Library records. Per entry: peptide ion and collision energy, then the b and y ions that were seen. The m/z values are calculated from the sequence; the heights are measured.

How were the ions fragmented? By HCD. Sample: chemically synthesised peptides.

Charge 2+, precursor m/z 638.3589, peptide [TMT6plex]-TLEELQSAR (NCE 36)
175.12, 71% y(1); 246.16, 11% y(2); 331.22, 37% b(1); 333.19, 10% y(3); 444.30, 19% b(2); 461.25, 7% y(4);
573.34, 41% b(3); 574.33, 45% y(5); 702.39, 100% b(4); 703.37, 40% y(6); 815.47, 48% b(5); 832.42, 19% y(7);
943.53, 27% b(6); 945.50, 35% y(8); 1030.56, 15% b(7)

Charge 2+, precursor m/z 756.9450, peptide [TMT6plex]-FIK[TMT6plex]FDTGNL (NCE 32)
246.14, 1% y(2); 377.24, 10% b(1); 490.32, 5% b(2); 497.83, 5% b(4) 2+; 555.34, 100% b(5) 2+; 605.87, 10% b(6) 2+;
634.38, 8% b(7) 2+; 691.40, 26% b(8) 2+; 847.58, 1% b(3); 1023.57, 3% y(7); 1136.65, 3% y(8)

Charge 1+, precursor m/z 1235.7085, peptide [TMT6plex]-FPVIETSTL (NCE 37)
233.15, 3% y(2); 377.24, 100% b(1); 474.29, 28% b(2); 573.36, 48% b(3); 686.44, 17% b(4); 815.49, 16% b(5);
916.53, 4% b(6); 1003.57, 2% b(7)

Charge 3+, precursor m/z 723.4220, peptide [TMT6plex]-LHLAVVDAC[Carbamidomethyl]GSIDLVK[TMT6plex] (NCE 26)
297.20, 3% b(3) 2+; 332.72, 17% b(4) 2+; 343.25, 1% b(1); 376.28, 64% y(1); 382.26, 26% b(5) 2+; 408.77, 1% y(5) 2+;
431.79, 11% b(6) 2+; 475.34, 63% y(2); 480.31, 4% b(2); 489.30, 52% b(7) 2+; 524.82, 36% b(8) 2+; 560.82, 5% y(8) 2+;
588.43, 31% y(3); 593.40, 5% b(3); 596.33, 4% y(9) 2+; 604.84, 25% b(9) 2+; 633.35, 22% b(10) 2+; 653.85, 1% y(10) 2+;
664.43, 10% b(4); 676.86, 41% b(11) 2+; 703.46, 100% y(4); 733.41, 5% b(12) 2+; 763.50, 18% b(5); 790.92, 92% b(13) 2+;
816.54, 26% y(5); 847.46, 25% b(14) 2+; 862.57, 14% b(6); 897.00, 8% b(15) 2+; 903.57, 13% y(6); 960.59, 28% y(7);
977.60, 12% b(7); 1048.64, 16% b(8); 1120.62, 12% y(8); 1191.66, 4% y(9); 1208.67, 4% b(9); 1265.69, 3% b(10);
1306.69, 7% y(10); 1352.72, 2% b(11); 1405.76, 2% y(11)

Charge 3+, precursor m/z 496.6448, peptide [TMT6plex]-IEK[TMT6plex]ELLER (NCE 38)
175.12, 100% y(1); 304.16, 4% y(2); 343.25, 11% b(1); 415.28, 12% b(3) 2+; 417.25, 6% y(3); 472.30, 9% b(2);
479.80, 68% b(4) 2+; 508.82, 14% y(6) 2+; 530.33, 15% y(4); 536.34, 71% b(5) 2+; 573.34, 18% y(7) 2+; 592.89, 39% b(6) 2+;
657.41, 54% b(7) 2+; 659.37, 5% y(5)